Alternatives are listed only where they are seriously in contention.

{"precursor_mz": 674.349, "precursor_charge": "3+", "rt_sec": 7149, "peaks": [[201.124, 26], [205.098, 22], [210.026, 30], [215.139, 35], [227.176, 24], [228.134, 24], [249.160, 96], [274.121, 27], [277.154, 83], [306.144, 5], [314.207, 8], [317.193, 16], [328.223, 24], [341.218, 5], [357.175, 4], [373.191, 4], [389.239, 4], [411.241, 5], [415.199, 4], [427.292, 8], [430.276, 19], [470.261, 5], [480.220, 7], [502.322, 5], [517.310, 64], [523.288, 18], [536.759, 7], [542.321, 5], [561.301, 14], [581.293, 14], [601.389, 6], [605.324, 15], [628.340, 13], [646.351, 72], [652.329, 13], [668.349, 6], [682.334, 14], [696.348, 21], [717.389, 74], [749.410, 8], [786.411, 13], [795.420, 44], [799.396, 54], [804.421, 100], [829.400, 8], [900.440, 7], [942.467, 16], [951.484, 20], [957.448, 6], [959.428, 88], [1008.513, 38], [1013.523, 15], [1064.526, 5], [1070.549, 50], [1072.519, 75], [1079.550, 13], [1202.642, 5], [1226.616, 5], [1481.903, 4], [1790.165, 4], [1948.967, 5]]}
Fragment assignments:
mz,ion
317.193,y3 +AAR
430.276,y4 +L
517.310,y5 +S
646.351,y6 +E
717.389,y7 +A
804.421,y8 +S
951.484,y9 +F
1008.513,y10 +G
1079.550,y11 +A
1226.616,y12 +F
373.191,b4
696.348,b7 +HSV
795.420,b8 +V
1013.523,b10 +FA
1070.549,b11 +G
628.340,y6-H2O
786.411,y8-H2O
668.349,precursor-H2O³⁺
201.124,internal SL
205.098,internal GF
306.144,internal FSA
Top hit: IGAMHSVVFAGFSAESLAAR (99%)
Calculated monoisotopic mass: 2020.0200 Da | Explained intensity: 45% | Bond coverage: 12 of 19 | Measured neutral mass: 2020.025 Da

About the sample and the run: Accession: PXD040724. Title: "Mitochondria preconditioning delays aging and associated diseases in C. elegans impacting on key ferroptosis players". The sample is from Caenorhabditis elegans. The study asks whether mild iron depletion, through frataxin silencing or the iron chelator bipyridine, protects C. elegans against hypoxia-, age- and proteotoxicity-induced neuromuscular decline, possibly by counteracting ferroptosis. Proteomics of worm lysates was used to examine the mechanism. Sample conditions: material: whole worms; extract: tryptic digest of worm lysate. The sample was digested using trypsin. MS used: Q Exactive.